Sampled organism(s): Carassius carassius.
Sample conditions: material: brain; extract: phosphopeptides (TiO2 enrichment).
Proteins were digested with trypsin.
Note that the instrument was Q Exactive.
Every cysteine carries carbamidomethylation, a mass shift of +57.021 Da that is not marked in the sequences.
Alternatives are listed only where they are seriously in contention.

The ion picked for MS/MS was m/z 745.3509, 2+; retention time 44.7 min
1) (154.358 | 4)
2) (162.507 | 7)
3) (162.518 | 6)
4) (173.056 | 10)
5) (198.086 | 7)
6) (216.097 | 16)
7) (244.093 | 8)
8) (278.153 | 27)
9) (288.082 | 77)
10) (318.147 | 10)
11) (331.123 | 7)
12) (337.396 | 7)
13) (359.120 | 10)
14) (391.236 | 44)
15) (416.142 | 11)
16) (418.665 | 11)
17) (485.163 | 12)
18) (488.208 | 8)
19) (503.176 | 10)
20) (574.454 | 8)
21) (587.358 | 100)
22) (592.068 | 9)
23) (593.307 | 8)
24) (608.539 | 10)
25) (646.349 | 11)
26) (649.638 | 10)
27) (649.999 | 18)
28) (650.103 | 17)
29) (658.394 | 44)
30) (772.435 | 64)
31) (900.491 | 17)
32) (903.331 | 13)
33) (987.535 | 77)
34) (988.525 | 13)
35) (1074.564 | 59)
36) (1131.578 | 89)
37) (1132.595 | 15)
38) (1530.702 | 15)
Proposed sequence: DGDAGSSQNAPVLMK [confident]
PTMs: none | Chemical formula: C60H100N18O24S | Share of listed intensity explained: 80% | Cleavages seen: 11 of 14 | Neutral mass: 1488.687 Da
Peak identities:
ion	m/z
y(5)	587.358
y(11)	1131.578
y(9)	987.535
b(3)	288.082
y(7)	772.435
y(10)	1074.564
y(3)	391.236
y(6)	658.394
y(2)	278.153
y(8)	900.491
internal SQ	216.097
b(10)	903.331
b(6)-H2O	485.163
b(5)	416.142
b(2)	173.056
b(6)	503.176
b(4)	359.120
y(12)-NH3++	593.307
internal GDA	244.093
internal SQ-H2O	198.086
a(4)	331.123